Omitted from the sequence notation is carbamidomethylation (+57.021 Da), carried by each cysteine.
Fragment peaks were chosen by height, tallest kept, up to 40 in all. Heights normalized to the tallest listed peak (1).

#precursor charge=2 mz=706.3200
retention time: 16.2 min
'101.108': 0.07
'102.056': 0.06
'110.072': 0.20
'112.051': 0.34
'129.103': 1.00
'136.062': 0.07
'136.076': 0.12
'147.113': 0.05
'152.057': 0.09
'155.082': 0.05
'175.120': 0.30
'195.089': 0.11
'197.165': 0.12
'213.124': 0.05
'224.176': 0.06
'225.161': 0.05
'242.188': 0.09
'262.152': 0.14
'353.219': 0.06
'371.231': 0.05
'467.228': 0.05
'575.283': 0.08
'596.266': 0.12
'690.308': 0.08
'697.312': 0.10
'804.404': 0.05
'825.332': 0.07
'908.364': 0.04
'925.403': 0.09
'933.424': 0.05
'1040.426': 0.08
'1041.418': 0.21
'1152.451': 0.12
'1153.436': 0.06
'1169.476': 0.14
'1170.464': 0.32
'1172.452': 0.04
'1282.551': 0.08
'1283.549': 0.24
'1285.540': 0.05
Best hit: KLEDQN[+0.9840]EYESR, probability 55%; else KLEDQ[+0.9840]NEYESR, probability 45%
From protein: Oxysterol-binding protein-related protein 9 (OSBPL9, Q96SU4); Position in protein: 656-666; Protein's organism: Homo sapiens; Neutral mass: 1410.625 Da
Fragment ions (top candidate):
m/z 101.108: a1
m/z 102.056: Imm-E
m/z 136.076: Imm-Y
m/z 175.120: y1
m/z 224.176: b2-H2O
m/z 225.161: b2-NH3
m/z 242.188: b2
m/z 262.152: y2
m/z 353.219: b3-H2O
m/z 371.231: b3
m/z 697.312: p-H2O++
m/z 1041.418: y8
m/z 1152.451: y9-H2O
m/z 1153.436: y9-NH3
m/z 1170.464: y9
m/z 1283.549: y10

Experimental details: The biological material was derived from Homo sapiens. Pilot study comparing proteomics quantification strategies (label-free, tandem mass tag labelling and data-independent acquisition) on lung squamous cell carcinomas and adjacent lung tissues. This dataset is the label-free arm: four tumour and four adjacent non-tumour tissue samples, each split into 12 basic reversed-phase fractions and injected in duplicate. Sample details: material: lung tissue; clinical group: lung squamous cell carcinoma tumor; method: label-free LC-MS/MS, Q Exactive, basic reversed-phase fractionation; fraction: bRPLC fraction 05. Proteins were cut into peptides with trypsin. Ions fragmented via HCD.